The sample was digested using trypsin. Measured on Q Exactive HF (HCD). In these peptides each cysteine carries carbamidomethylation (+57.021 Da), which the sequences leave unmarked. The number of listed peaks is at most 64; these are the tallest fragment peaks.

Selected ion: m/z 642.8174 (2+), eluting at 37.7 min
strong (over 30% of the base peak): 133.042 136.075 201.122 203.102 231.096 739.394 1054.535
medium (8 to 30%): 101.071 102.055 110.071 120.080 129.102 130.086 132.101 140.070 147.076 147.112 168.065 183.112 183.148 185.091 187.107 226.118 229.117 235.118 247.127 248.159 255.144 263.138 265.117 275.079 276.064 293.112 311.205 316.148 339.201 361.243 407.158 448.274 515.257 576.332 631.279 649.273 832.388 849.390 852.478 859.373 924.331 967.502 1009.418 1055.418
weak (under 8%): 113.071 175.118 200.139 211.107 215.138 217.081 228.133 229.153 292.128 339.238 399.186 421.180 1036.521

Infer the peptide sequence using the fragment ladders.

The precursor ion (m/z 642.8174, charge 2+) has a neutral mass of 1283.620 Da.

Reading the y ions from the C-terminus, with water plus a proton (19.018) as the start:
y1 147.112: +128.094 = K
y2 248.159: +101.047 = T
y3 361.243: +113.084 = L/I
y4 448.274: +87.031 = S
y5 576.332: +128.058 = Q
y6 739.394: +163.062 = Y
y7 852.478: +113.084 = L/I
y8 967.502: +115.024 = D
y9 1054.535: +87.033 = S
Subtract the last y ion from the whole peptide (MH+): 230.09 = a gap that could be E + T, or M + V

These steps get as far as {230.09}SDLYQSLTK, leaving the gaps open. Mass does not tell L from I, so L stands for either.

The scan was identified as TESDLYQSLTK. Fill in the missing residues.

- TE: calculated 230.090, observed 230.09
Its calculated mass is 1283.625 Da, and the precursor gives 1283.620.

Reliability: 0.99
Peak labels: 101.071 is imm(Q); 102.055 is imm(E); 129.102 is y(1)-18; 130.086 is y(1)-17; 136.075 is imm(Y); 147.112 is y(1); 203.102 is a(2); 231.096 is b(2); 248.159 is y(2); 316.148 is internal SDL; 361.243 is y(3); 448.274 is y(4); 576.332 is y(5); 739.394 is y(6); 852.478 is y(7); 967.502 is y(8); 1036.521 is y(9)-18; 1054.535 is y(9)